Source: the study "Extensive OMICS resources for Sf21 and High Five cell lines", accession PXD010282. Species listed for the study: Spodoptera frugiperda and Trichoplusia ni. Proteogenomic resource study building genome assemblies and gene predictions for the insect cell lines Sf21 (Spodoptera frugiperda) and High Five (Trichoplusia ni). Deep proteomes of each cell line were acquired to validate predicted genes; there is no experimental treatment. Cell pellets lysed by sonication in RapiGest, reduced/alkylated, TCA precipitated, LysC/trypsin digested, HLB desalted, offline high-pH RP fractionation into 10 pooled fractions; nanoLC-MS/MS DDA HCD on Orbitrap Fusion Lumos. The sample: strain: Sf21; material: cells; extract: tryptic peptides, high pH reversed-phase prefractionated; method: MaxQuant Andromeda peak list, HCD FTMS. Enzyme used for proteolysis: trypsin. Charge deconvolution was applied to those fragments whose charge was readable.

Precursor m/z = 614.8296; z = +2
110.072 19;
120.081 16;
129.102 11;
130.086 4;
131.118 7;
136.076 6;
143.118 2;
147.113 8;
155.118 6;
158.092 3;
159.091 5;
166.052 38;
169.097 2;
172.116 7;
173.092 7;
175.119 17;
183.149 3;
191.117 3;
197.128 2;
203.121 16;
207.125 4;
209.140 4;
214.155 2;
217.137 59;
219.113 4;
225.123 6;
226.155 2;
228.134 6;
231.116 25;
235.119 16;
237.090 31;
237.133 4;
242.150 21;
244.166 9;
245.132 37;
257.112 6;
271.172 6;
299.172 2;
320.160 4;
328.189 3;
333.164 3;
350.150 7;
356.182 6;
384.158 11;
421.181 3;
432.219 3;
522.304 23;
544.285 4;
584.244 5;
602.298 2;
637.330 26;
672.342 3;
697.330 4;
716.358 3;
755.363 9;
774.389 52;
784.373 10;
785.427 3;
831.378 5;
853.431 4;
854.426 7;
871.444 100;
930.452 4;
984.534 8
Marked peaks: 175.119 -> y1 +R | 522.304 -> y4 +AYI | 637.330 -> y5 +D | 774.389 -> y6 +H | 871.444 -> y7 +P | 984.534 -> y8 +I | 245.132 -> b2 +ML | 158.092 -> y1-NH3 | 853.431 -> y7-H2O | 217.137 -> a2 | 207.125 -> int(PH-CO) | 235.119 -> int(PH) | 421.181 -> int(PHDA) | 584.244 -> int(PHDAY) | 697.330 -> int(PHDAYI) | 110.072 -> imm H | 136.076 -> imm Y
Peptide candidates:
1. MLIPHDAYIR | 99%
PTMs: none | Intensity explained: 52% | Bonds covered: 6 of 9 | Order not shown by the fragments: M1-L2, A7-I9